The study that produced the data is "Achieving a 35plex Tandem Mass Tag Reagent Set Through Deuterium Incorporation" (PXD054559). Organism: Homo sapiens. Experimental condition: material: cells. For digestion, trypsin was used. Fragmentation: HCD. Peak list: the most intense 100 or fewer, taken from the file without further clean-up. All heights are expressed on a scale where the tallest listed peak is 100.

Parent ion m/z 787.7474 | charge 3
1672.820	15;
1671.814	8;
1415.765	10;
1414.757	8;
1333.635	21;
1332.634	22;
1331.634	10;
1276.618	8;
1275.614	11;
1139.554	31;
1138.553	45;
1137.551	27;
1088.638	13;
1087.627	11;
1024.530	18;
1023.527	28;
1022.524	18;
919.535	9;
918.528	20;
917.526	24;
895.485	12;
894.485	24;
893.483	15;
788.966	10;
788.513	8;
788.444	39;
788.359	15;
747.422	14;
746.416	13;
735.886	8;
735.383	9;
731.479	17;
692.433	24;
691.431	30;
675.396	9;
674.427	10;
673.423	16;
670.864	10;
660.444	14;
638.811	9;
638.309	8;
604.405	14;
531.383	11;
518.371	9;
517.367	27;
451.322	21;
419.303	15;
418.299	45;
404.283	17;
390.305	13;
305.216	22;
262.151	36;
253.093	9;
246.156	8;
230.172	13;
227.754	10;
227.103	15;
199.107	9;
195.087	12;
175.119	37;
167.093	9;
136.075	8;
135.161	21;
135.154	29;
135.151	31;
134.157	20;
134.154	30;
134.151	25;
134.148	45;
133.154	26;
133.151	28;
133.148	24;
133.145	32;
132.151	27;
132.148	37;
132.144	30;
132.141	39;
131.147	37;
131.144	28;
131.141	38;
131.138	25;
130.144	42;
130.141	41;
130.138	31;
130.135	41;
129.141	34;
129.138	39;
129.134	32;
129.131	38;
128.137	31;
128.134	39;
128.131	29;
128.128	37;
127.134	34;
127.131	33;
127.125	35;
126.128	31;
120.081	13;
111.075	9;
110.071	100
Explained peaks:
175.119	y1
246.156	y2
746.416	y7
893.483	y8
1022.524	y9
1137.551	y10
1331.634	y12
418.299	b1
517.367	b2
604.405	b3
691.431	b4
917.526	b6
1087.627	b8
673.423	b4-H2O
390.305	a1
167.093	int(GH-CO)
195.087	int(GH)
199.107	int(PE-CO)
227.103	int(PE)
253.093	int(HD)
110.071	immonium H
120.081	immonium F
305.216	whole tag
126.128	reporter
127.125	reporter
127.131	reporter
127.134	reporter
128.128	reporter
128.131	reporter
128.134	reporter
128.137	reporter
129.131	reporter
129.134	reporter
129.138	reporter
129.141	reporter
130.135	reporter
130.138	reporter
130.141	reporter
130.144	reporter
131.138	reporter
131.141	reporter
131.144	reporter
131.147	reporter
132.141	reporter
132.144	reporter
132.148	reporter
132.151	reporter
133.145	reporter
133.148	reporter
133.151	reporter
133.154	reporter
134.148	reporter
134.151	reporter
134.154	reporter
134.157	reporter
135.151	reporter
135.154	reporter
135.161	reporter
111.075	immonium H isotope
419.303	b1 isotope
518.371	b2 isotope
674.427	b4-H2O isotope
692.433	b4 isotope
918.528	b6 isotope
919.535	b6 2nd isotope
1088.638	b8 isotope
Proposed peptide: (+304.21)-LVSSPELGHDEFSTQALAR (confidence 0.99)
Modifications: a TMTpro tag on the N-terminus
Intensity explained: 76%
Backbone bonds with an ion: 13 of 18
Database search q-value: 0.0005
Protein match: Spectrin beta chain, non-erythrocytic 2 (SPTBN2, O15020)
Observed mass: 2360.220 Da
Residues the ladder does not order: P5-E6, S13-L17